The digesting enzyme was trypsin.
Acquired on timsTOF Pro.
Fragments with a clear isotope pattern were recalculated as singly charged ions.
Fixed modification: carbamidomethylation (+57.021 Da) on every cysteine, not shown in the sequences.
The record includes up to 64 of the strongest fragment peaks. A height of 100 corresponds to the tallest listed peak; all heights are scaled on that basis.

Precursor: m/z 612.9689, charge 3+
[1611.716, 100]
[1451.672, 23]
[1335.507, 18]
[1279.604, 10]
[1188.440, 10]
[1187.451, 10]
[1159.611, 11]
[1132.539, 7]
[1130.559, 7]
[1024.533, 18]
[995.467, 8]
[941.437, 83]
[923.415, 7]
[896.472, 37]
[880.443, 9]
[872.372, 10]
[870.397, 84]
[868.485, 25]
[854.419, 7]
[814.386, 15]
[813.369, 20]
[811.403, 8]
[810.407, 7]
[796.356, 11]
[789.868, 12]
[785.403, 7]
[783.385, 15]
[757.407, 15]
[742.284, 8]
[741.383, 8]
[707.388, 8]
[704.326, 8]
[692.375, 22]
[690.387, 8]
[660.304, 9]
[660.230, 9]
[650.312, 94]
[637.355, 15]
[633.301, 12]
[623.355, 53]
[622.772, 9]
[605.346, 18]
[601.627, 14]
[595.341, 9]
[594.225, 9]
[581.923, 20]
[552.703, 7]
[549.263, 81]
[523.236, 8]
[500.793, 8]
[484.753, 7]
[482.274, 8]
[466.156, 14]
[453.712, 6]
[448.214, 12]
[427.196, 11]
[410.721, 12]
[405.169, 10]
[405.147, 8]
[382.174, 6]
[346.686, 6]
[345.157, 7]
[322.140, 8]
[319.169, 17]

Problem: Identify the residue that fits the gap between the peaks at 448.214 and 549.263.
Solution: The gap equals 101.049 and corresponds to threonine (T), which has a residue mass of 101.048.

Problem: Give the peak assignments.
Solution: 319.17 is y3 +SGR, 448.21 is y4 +E, 549.26 is y5 +T, 650.31 is y6 +T, 813.37 is y7 +Y, 870.40 is y8 +G, 941.44 is y9 +A, 623.36 is b5, 783.39 is b6 +C, 896.47 is b7 +L, 1024.53 is b9 +AG, 796.36 is y7-NH3, 923.42 is y9-H2O, 605.35 is b5-H2O, 322.14 is internal GYT, 345.16 is internal CLA, 382.17 is internal SFF

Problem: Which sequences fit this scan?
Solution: KLSFFCLAGYTTESGR
Assignment confidence: 99%

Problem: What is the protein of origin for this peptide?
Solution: Coagulation factor XIII B chain (F13B, P05160), residues 54 to 69.

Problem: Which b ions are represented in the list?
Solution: b5, b6, b7 and b9.

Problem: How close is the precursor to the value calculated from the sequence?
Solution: Theoretical m/z = 612.9698, thus error = -1.5 ppm.

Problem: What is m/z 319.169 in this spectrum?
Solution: m/z 319.169 is y3: the last 3 residues (SGR), charge 1+.